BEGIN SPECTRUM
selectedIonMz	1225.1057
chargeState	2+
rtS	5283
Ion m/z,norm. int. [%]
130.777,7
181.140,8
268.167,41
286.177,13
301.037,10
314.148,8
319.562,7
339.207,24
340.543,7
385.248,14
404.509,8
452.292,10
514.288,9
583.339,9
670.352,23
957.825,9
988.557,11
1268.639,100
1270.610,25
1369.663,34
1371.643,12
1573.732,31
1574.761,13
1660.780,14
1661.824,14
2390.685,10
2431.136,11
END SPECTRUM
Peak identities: y1 at 181.140; y2 at 268.167; b3 at 286.177; y3 at 339.207; b4 at 385.248; y4 at 452.292; b5 at 514.288; y5 at 583.339; y6 at 670.352; y14 at 1268.639; y15 at 1369.663; y18 at 1660.780
Best hit: ATLVESSTSGFTPGGGGSSVSMIASR(+6.02)
Match confidence: 90%
Modifications: a heavy SILAC label on R26; Backbone bonds with an ion: 12 of 25; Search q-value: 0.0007; Species: Homo sapiens; Measured neutral mass: 2448.197 Da; Order not fixed by the main ion series: A1-L3, S6-T8, S9-F11, P13-V20

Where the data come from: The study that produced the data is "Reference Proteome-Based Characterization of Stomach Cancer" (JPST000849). The sample originates from Homo sapiens. Experimental condition: strain: SNU-1; material: cells; health: stomach cancer; fraction: fraction 7. Proteins were subjected to digestion with trypsin. Instrument: Q Exactive (fragmentation by HCD).